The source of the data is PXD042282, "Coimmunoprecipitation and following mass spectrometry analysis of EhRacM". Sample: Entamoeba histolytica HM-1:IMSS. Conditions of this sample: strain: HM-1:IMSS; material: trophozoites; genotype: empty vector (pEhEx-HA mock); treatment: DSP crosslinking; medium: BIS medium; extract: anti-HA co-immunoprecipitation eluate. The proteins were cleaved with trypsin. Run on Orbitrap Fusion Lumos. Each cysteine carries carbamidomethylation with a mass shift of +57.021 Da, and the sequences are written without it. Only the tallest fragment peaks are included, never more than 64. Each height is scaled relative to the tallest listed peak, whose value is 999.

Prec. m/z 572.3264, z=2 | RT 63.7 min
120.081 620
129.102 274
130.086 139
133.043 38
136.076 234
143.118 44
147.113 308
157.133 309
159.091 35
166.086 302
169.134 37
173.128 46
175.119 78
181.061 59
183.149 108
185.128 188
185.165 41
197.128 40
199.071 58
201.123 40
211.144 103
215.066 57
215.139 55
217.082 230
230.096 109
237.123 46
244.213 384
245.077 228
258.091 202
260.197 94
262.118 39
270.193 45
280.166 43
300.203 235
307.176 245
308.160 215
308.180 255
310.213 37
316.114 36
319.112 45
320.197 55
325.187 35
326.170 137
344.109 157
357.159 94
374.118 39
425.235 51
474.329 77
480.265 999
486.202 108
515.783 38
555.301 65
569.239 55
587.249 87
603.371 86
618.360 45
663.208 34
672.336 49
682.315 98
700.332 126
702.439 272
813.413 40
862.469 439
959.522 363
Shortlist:
- IAPCVETLLK, almost certain, 99%
Modified residues: only the fixed ones; Molecular formula: C51H90N12O15S; Calculated mass: 1142.6369 Da; Mass error: +1.1 ppm; Backbone bonds with an ion: 8 of 9; From protein: HEAT repeat domain containing protein (EHI_124530, C4LZI8); Protein's organism: Entamoeba histolytica; Order taken from the database: T7-L8
Assignments:
120.081 620 ?
129.102 274 y1-H2O
130.086 139 y1-NH3
133.043 38 immonium C(cam)
136.076 234 ?
143.118 44 ?
147.113 308 y1
157.133 309 a2
159.091 35 ?
166.086 302 ?
169.134 37 ?
173.128 46 ?
175.119 78 ?
181.061 59 ?
183.149 108 ?
185.128 188 b2
185.165 41 ?
197.128 40 ?
199.071 58 ?
201.123 40 ?
211.144 103 ?
215.066 57 ?
215.139 55 ?
217.082 230 ?
230.096 109 ?
237.123 46 ?
244.213 384 ?
245.077 228 ?
258.091 202 ?
260.197 94 y2
262.118 39 ?
270.193 45 ?
280.166 43 ?
300.203 235 ?
307.176 245 ?
308.160 215 ?
308.180 255 ?
310.213 37 ?
316.114 36 ?
319.112 45 ?
320.197 55 ?
325.187 35 ?
326.170 137 ?
344.109 157 ?
357.159 94 PCV internal
374.118 39 ?
425.235 51 ?
474.329 77 y4
480.265 999 y8^2+
486.202 108 PCVE internal
515.783 38 y9^2+
555.301 65 ?
569.239 55 ?
587.249 87 PCVET internal
603.371 86 y5
618.360 45 ?
663.208 34 ?
672.336 49 ?
682.315 98 ?
700.332 126 PCVETL internal
702.439 272 y6
813.413 40 ?
862.469 439 y7
959.522 363 y8